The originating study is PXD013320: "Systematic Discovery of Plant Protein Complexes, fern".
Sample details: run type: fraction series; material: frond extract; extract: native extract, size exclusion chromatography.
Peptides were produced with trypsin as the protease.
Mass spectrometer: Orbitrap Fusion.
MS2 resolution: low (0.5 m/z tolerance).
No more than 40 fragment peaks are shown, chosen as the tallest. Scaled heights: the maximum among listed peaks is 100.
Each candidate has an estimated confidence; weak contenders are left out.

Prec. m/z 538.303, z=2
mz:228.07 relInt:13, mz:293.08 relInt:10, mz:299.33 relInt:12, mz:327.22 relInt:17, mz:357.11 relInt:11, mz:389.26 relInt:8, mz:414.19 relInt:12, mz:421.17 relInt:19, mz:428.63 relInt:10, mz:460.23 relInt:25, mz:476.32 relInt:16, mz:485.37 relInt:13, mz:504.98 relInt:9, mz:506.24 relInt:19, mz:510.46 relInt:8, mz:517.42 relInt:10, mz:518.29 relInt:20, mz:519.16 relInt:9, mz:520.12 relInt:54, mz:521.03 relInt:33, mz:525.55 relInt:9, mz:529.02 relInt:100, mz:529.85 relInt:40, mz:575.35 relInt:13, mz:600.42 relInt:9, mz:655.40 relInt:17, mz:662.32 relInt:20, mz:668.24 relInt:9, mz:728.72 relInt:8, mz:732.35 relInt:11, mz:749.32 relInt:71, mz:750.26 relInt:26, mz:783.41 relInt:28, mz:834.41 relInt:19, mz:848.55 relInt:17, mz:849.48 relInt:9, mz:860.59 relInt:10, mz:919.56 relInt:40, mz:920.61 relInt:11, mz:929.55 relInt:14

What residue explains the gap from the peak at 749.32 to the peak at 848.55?
A residue mass of 99.07, that of valine (V), matches the observed gap of 99.23.

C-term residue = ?
Lysine (K).

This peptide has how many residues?
The peptide has 11 residues.

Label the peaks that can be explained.
389.26 y3 +EIK, 476.32 y4 +S, 575.35 y5 +V, 662.32 y6 +S, 749.32 y7 +S, 848.55 y8 +V, 919.56 y9 +A, 460.23 y9 2+, 228.07 b3 +GVA, 327.22 b4 +V, 414.19 b5 +S, 600.42 b7 +SV, 929.55 b10 +SEI, 732.35 y7-NH3, 529.02 precursor-H2O 2+, 750.26 y7 13C, 849.48 y8 13C, 920.61 y9 13C

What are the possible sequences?
* GVAVSSVSEIK 99%

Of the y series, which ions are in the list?
y3, y4, y5, y6, y7, y8 and y9.

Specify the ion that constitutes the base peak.
m/z 529.02 corresponds to precursor-H2O 2+, i.e. the whole peptide after loss of water.